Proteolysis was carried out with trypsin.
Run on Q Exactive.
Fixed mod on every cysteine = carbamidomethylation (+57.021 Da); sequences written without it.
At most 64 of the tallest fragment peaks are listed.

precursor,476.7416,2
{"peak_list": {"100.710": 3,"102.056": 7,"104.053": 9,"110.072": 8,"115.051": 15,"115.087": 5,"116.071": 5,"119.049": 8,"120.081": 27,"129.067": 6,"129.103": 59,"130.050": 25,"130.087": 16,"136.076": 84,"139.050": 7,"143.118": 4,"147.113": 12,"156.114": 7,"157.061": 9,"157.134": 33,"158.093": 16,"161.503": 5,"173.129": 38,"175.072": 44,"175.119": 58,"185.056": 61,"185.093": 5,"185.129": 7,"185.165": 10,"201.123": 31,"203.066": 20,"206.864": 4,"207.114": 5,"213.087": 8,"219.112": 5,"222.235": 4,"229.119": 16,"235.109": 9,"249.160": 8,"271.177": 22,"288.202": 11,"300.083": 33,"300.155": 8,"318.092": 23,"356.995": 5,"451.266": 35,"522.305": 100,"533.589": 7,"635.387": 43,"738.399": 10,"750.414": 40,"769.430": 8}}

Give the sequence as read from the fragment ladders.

For the precursor at m/z 476.7416 in charge state 2+, the neutral mass is 951.469 Da.

Beginning at water plus a proton (19.018), read the y ions from the C-terminus:
y1 175.119: +156.101 = R
y2 288.202: +113.083 = L/I
y3 451.266: +163.064 = Y
y4 522.305: +71.039 = A
y5 635.387: +113.082 = L/I
y6 750.414: +115.027 = D
Interval from the last y ion to the full peptide (MH+): 202.06 = a gap that could be A + M, or D + S

Series: b; read from: N-terminus; start: a proton (1.007):
b2 203.066: +202.059 = a gap that could be A + M, or D + S
b3 318.092: +115.026 = D

Result: [202.059 Da]DLAYLR, incomplete where a mass is shown. I and L are not distinguished.

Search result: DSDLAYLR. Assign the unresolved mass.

202.059: DS, 202.059 by calculation
Total: 951.466 Da calculated, 951.469 Da from the precursor.

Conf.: firm, 99%
Fragment assignments: 175.119: y1; 288.202: y2; 451.266: y3; 522.305: y4; 635.387: y5; 750.414: y6; 203.066: b2; 318.092: b3; 158.093: y1-NH3; 271.177: y2-NH3; 185.056: b2-H2O; 300.083: b3-H2O; 175.072: a2; 157.134: internal LA-CO; 185.129: internal LA; 201.123: internal DL-CO; 207.114: internal AY-CO; 229.119: internal DL; 235.109: internal AY; 300.155: internal DLA; 136.076: immonium Y